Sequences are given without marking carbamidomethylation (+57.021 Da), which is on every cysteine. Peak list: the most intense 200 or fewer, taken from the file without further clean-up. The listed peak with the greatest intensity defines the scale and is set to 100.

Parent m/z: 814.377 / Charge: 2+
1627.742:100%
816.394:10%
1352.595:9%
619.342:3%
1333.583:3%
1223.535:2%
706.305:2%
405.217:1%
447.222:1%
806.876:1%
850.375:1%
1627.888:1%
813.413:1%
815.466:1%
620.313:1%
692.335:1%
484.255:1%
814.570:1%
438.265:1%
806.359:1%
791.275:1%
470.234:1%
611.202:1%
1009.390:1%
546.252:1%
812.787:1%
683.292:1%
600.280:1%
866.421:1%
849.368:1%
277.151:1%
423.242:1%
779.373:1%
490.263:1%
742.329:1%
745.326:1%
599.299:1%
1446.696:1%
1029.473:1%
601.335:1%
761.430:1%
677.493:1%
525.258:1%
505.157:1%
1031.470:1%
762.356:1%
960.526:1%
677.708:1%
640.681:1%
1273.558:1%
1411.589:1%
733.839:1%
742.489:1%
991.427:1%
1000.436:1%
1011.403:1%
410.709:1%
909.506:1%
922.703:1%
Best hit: YLQK(hib)CSYDEHAK (prob. 40%); or something else (prob. 60%)
What each peak is: 484.26 y4, 762.36 y6 +YD, 849.37 y7 +S, 1009.39 y8 +C, 1223.54 y9 +K(hib), 277.15 b2 +YL, 405.22 b3 +Q, 619.34 b4 +K(hib), 779.37 b5 +C, 866.42 b6 +S, 1029.47 b7 +Y, 1273.56 b9 +DE, 745.33 y6-NH3, 1333.58 y10-H2O, 1446.70 y11-H2O, 601.34 b4-H2O, 1627.74 parent

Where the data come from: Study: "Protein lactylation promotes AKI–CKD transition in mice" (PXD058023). The sample was obtained from Mus musculus. Kidney tissue ground in liquid nitrogen and lysed in 8 M urea with deacetylase inhibitors (NAM, TSA). Proteins reduced with DTT, alkylated with iodoacetamide and digested with trypsin. Lactyl-lysine peptides enriched, analysed by LC-MS/MS on a timsTOF Pro. The digest was prepared with trypsin. Recorded on timsTOF Pro. Fragment peaks have been charge-reduced to 1+ wherever their charge could be determined.